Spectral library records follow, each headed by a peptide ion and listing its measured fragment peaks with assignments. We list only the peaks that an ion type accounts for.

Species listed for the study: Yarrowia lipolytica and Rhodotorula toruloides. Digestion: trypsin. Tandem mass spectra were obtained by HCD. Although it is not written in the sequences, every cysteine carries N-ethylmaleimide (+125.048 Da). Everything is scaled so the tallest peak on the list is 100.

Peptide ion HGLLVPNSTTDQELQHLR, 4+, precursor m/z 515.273
110.070   32 (imm. H)
175.118   16 (y_1+)
195.086   8 (b_2+)
212.102   17 (int PN)
288.203   10 (y_2+)
308.171   27 (b_3+)
333.704   7 (y_5++)
393.260   8 (a_4+)
421.255   75 (b_4+)
425.261   20 (y_3+)
453.253   7 (y_7-H2O++)
453.742   7 (y_7-NH3++)
492.328   20 (a_5+)
513.590   62 (y_13+++)
519.771   7 (y_8++)
520.324   100 (b_5+)
553.320   21 (y_4+)
570.294   33 (y_9++)
616.259   7 (int PNSTTD)
620.817   22 (y_10++)
664.333   33 (y_11++)
666.404   20 (y_5+)
712.842   10 (y_12-NH3++)
721.354   21 (y_12++)
760.877   14 (y_13-H2O++)
761.369   24 (y_13-NH3++)
769.882   37 (y_13++)
795.448   16 (y_6+)
923.510   14 (y_7+)
1038.525   11 (y_8+)
1139.571   10 (y_9+)
ID confidence: confident

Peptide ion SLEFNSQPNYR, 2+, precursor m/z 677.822
120.080   3 (imm. F)
136.075   2 (imm. Y)
173.128   63 (a_2+)
175.118   7 (y_1+)
201.123   37 (b_2+)
243.133   2 (int LE)
249.123   3 (int EF-CO)
259.107   4 (int EF-H2O)
262.118   4 (int FN)
277.117   3 (int EF)
312.155   2 (b_3-H2O+)
330.165   25 (b_3+)
338.181   4 (y_2+)
349.151   2 (int FNS)
373.150   5 (int EFN-H2O)
391.161   2 (int EFN)
452.226   2 (y_3+)
504.239   2 (y_8-H2O++)
532.251   5 (y_4-NH3+)
549.278   100 (y_4+)
574.254   2 (b_5-NH3+)
591.279   3 (b_5+)
660.314   8 (y_5-NH3+)
746.359   2 (y_6-H2O+)
764.368   44 (y_6+)
806.374   2 (b_7+)
861.388   7 (y_7-NH3+)
878.411   57 (y_7+)
1008.455   9 (y_8-NH3+)
1025.479   61 (y_8+)
1136.509   6 (y_9-H2O+)
1137.496   7 (y_9-NH3+)
1154.520   39 (y_9+)
ID confidence: confident

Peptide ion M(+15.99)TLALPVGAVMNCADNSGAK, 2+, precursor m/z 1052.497
221.095   1 (a_2+)
231.079   3 (b_2-H2O+)
249.090   13 (b_2+)
254.152   1 (int PVG)
268.165   1 (int TLA-H2O)
275.172   1 (y_3+)
286.174   2 (int TLA)
325.187   2 (int PVGA)
334.180   3 (a_3+)
344.164   4 (b_3-H2O+)
362.175   13 (b_3+)
369.213   4 (b_4-CH4SO+)
381.249   2 (int ALPV)
399.259   3 (int TLAL)
405.219   2 (a_4+)
415.202   7 (b_4-H2O+)
424.255   2 (int PVGAV)
433.212   37 (b_4+)
476.246   2 (y_5+)
482.300   2 (b_5-CH4SO+)
518.301   9 (a_5+)
528.285   13 (b_5-H2O+)
546.296   10 (b_5+)
591.271   1 (y_6+)
662.316   2 (y_7+)
779.854   10 (y_15++)
836.392   5 (y_16++)
870.471   1 (b_9+)
890.376   2 (y_8+)
969.549   1 (b_10+)
1004.407   4 (y_9+)
1135.450   9 (y_10+)
1234.512   6 (y_11+)
1305.552   5 (y_12+)
1362.576   17 (y_13+)
1461.649   3 (y_14+)
1540.689   3 (y_15-H2O+)
1541.674   4 (y_15-NH3+)
1558.697   100 (y_15+)
1671.783   10 (y_16+)
1742.805   6 (b_16+)
ID confidence: confident

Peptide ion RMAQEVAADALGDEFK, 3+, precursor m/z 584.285
129.101   6 (y_1-H2O+)
130.086   7 (y_1-NH3+)
147.112   9 (y_1+)
187.071   7 (int AD)
258.108   19 (int QE)
294.181   11 (y_2+)
308.647   16 (b_5++)
358.181   16 (b_6++)
393.701   28 (b_7++)
429.218   7 (b_8++)
486.734   12 (b_9++)
487.245   20 (b_4+)
538.249   8 (y_4+)
595.273   79 (y_5+)
616.289   100 (b_5+)
708.358   48 (y_6+)
715.359   57 (b_6+)
779.394   29 (y_7+)
786.394   43 (b_7+)
894.424   53 (y_8+)
965.457   36 (y_9+)
972.461   29 (b_9+)
1036.497   44 (y_10+)
1043.494   22 (b_10+)
ID confidence: confident